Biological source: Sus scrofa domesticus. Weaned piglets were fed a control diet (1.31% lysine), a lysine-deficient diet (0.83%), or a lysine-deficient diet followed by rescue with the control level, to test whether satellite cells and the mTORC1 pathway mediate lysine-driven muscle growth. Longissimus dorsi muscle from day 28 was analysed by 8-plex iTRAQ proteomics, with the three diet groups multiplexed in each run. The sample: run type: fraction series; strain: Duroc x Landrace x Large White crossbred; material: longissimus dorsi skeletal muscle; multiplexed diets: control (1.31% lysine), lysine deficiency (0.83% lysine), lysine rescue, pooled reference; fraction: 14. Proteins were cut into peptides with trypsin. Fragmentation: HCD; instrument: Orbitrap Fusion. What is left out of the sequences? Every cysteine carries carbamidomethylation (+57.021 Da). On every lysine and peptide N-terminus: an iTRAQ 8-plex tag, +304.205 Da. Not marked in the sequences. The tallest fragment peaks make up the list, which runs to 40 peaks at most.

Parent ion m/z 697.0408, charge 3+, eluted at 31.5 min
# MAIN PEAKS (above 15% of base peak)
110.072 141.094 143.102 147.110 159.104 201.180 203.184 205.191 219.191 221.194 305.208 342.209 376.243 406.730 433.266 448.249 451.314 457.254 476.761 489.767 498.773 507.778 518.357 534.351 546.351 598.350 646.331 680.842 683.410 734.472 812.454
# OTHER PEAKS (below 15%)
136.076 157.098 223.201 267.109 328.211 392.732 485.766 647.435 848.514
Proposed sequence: AGIHETTYNSIM[+15.9949]K
Match probability: 0.99
Not ruled out: none
Elemental formula: C77[13C]14H149N23[15N]2O28S
Theoretical neutral mass: 2088.1135 Da
Matched intensity: 68%
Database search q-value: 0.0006
Measured neutral mass: 2088.101 Da
Cleavage: one end was not made by the enzyme
Order not shown by the fragments: Y8-N9, S10-I11
Identified fragments:
110.072	imm H
136.076	imm Y
267.109	HE internal
342.209	b(4)^2+
376.243	b(1)
406.730	b(5)^2+
433.266	b(2)
448.249	b(6)-H2O^2+
451.314	y(1)
457.254	b(6)^2+
498.773	b(7)-H2O^2+
507.778	b(7)^2+
518.357	a(3)
534.351	y(2)-CH4SO
546.351	b(3)
598.350	y(2)
646.331	b(9)^2+
647.435	y(3)-CH4SO
680.842	b(10)-H2O^2+
683.410	b(4)
734.472	y(4)-CH4SO
812.454	b(5)
848.514	y(5)-CH4SO